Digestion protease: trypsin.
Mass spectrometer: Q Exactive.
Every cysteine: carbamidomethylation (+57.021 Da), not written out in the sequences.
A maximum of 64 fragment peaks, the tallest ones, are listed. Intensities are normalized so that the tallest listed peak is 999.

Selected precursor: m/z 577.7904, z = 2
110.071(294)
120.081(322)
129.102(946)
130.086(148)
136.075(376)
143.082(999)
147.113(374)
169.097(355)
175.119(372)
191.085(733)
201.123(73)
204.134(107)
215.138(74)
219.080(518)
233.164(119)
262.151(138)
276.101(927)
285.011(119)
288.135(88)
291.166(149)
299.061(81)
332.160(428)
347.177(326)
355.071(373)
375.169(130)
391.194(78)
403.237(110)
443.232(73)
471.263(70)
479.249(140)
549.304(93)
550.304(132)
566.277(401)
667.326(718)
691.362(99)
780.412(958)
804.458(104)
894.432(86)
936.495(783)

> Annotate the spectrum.
m/z 129.102: y1-H2O
m/z 130.086: y1-NH3
m/z 147.113: y1
m/z 191.085: a2
m/z 204.134: y2
m/z 215.138: int(IT)
m/z 219.080: b2
m/z 276.101: b3
m/z 288.135: int(MGV)
m/z 291.166: y3
m/z 347.177: a4
m/z 375.169: b4
m/z 479.249: y5
m/z 566.277: y6
m/z 667.326: y7
m/z 780.412: y8
m/z 936.495: y10

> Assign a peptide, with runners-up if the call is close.
SMGVITSSTSGK [99%]

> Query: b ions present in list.
b2, b3 and b4.

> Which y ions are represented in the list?
y1, y2, y3, y5, y6, y7, y8 and y10.